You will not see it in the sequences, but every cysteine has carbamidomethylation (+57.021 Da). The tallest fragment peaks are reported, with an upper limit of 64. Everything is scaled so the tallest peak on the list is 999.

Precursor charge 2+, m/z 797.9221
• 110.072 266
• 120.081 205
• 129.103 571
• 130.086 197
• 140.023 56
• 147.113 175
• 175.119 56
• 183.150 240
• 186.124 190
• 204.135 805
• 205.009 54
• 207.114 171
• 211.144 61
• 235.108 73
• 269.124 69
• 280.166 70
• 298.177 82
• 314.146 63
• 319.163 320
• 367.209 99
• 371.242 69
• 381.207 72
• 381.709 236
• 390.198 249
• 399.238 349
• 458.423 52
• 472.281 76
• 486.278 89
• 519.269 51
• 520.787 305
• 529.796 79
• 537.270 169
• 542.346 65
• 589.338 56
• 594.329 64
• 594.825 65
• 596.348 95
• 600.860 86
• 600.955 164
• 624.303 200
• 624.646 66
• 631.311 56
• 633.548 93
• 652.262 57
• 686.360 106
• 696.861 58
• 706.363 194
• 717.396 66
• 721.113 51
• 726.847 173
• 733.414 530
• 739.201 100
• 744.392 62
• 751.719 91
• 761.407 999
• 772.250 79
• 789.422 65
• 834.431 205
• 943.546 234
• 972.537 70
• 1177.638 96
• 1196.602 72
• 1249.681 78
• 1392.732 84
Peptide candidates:
1) IERPGAHPLSFADGK [very high, 99%]
Molecular formula: C71H111N21O21 | Precursor mass error: +2.1 ppm | Intensity explained: 70% | Bond coverage: 8 of 14 | From protein: E3 ubiquitin-protein ligase UHRF2 (UHRF2, Q96PU4) | Protein positions: 308-322 | Taxon: Homo sapiens | Measured neutral mass: 1593.830 Da | Residues the ladder does not order: I1-R3, P4-H7, P8-L9
Ion assignments: y_1 at 147.113 | y_2 at 204.135 | y_3 at 319.163 | y_4 at 390.198 | y_5 at 537.270 | y_6 at 624.303 | y_8 at 834.431 | y_12 at 1196.602 | b_3 at 399.238 | b_7 at 761.407 | b_7++ at 381.207 | b_9++ at 486.278 | b_10++ at 529.796 | y_1-H2O at 129.103 | y_1-NH3 at 130.086 | y_2-H2O at 186.124 | b_7-NH3 at 744.392 | b_10-H2O++ at 520.787 | b_11-H2O++ at 594.329 | a_3 at 371.242 | a_7 at 733.414 | precursor-NH3++ at 789.422 | int PL-CO at 183.150 | int SF-CO at 207.114 | int PL at 211.144 | int SF at 235.108 | int PLS-H2O at 280.166 | int PLS at 298.177 | int PLSFAD at 631.311 | imm H at 110.072 | imm F at 120.081

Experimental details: Sample from Homo sapiens. Sample details: strain: HUVEC (primary human umbilical vein endothelial cells); material: endothelial cells; treatment: interleukin 1-beta; extract: nuclear protein fraction; method: label-free DDA, Q Exactive. The proteins underwent trypsin digestion. Acquired with HCD fragmentation.